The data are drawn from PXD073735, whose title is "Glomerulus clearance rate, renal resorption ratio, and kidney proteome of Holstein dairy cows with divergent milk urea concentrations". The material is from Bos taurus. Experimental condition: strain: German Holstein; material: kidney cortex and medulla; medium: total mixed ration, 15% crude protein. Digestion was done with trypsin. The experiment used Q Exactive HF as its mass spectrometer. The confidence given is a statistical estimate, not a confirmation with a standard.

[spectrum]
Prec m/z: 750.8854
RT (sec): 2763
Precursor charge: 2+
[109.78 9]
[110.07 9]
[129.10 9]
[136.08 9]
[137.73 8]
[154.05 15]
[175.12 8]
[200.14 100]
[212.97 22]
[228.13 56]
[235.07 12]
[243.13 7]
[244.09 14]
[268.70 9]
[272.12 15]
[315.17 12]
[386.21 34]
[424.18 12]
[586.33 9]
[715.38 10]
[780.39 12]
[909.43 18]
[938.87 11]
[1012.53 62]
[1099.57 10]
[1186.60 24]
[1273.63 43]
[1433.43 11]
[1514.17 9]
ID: NISSSPSIESLPGGR (99%)
Mods: none
Calculated mass: 1499.7580 Da
Explained intensity: 67%
Bonds covered: 8 of 14
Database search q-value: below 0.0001
From protein: TBC1 domain family member 5 (TBC1D5, F1N3C5)
Neutral mass: 1499.756 Da
Residues the ladder does not order: N1-I2, P6-I8, S10-L11, P12-G14
What each peak is: [(200.14, "a2"), (1012.53, "y10"), (228.13, "b2"), (1273.63, "y13"), (386.21, "y4"), (1186.60, "y12"), (272.12, "int(SSP)"), (315.17, "b3"), (715.38, "y7"), (1099.57, "y11"), (586.33, "y6"), (175.12, "y1"), (243.13, "int(IE)")]